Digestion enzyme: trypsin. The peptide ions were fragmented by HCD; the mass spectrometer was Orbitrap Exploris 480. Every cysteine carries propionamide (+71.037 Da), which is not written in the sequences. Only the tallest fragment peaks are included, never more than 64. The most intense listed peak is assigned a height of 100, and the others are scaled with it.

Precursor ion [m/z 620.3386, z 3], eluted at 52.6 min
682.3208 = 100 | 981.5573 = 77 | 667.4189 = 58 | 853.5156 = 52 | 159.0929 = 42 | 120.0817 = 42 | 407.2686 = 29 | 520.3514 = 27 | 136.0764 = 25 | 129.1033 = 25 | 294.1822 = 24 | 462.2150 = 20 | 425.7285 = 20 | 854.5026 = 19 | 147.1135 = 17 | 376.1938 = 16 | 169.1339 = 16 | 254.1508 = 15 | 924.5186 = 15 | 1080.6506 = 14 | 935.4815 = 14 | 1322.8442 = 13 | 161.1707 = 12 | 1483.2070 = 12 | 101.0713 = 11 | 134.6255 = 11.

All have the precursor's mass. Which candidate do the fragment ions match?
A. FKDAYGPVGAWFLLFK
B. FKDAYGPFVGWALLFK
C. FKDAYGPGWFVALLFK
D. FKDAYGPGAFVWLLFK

A - FKDAYGPVGAWFLLFK.

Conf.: confident, 99%
Fragment ions:
682.3208 b6
981.5573 y8
667.4189 y5
159.0929 imm W
120.0817 imm F
407.2686 y3
520.3514 y4
136.0764 imm Y
129.1033 y1-H2O
294.1822 y2
462.2150 internal-GAWF
147.1135 y1
254.1508 internal-GPV